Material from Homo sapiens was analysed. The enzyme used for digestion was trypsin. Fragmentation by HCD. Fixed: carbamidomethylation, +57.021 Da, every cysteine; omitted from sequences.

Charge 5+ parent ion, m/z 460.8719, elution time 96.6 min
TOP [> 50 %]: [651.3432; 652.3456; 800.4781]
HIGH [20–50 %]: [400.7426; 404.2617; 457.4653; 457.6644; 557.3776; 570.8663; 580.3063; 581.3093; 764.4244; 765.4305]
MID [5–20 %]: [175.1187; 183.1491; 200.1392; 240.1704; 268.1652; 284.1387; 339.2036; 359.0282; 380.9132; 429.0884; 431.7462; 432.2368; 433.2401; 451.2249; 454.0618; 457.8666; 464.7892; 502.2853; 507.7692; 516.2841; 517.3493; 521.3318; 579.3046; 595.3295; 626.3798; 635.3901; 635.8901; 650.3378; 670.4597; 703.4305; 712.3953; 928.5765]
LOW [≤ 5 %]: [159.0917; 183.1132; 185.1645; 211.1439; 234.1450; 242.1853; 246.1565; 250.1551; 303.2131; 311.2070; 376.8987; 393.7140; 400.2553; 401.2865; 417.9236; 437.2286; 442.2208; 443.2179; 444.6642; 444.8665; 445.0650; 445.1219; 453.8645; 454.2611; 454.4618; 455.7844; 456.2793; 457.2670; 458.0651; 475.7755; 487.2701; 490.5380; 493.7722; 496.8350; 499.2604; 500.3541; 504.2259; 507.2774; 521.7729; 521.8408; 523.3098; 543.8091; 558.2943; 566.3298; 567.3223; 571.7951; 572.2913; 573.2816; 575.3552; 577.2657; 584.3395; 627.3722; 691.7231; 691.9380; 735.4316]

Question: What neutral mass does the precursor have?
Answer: The expression (m/z − 1.00728) × 5 evaluates to 2299.323 Da.

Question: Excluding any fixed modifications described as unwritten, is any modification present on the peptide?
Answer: Yep: oxidation on M4.

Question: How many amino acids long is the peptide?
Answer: 19 amino acid residues.

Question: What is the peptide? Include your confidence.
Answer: KVDM(ox)SKVNLEVIKPWITKR, secure

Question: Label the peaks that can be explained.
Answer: 175.1187 [y1+] | 303.2131 [y2+] | 404.2617 [y3+] | 517.3493 [y4+] | 703.4305 [y5+] | 800.4781 [y6+] | 400.7426 [y6++] | 928.5765 [y7+] | 464.7892 [y7++] | 521.3318 [y8++] | 570.8663 [y9++] | 380.9132 [y9+++] | 635.3901 [y10++] | 691.9380 [y11++] | 575.3552 [y14+++] | 691.7231 [y17+++] | 577.2657 [b5+] | 516.2841 [b9++] | 595.3295 [b15+++] | 455.7844 [y7-H2O++] | 456.2793 [y7-NH3++] | 626.3798 [y10-H2O++] | 211.1439 [b2-NH3+] | 393.7140 [b7-H2O++] | 451.2249 [b8-NH3++] | 507.2774 [b9-H2O++] | 507.7692 [b9-NH3++] | 571.7951 [b10-H2O++] | 572.2913 [b10-NH3++] | 457.2670 [prec-H2O^5] | 457.4653 [prec-NH3^5] | 159.0917 [Imm-W] | 457.6644 [prec-NH3^5 iso1] | 457.8666 [prec-NH3^5 iso2] | 458.0651 [prec-NH3^5 iso3] | 635.8901 [y10++ iso1]

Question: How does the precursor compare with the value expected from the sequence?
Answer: Taking 460.8690 as the calculated m/z, the error equals +6.3 ppm.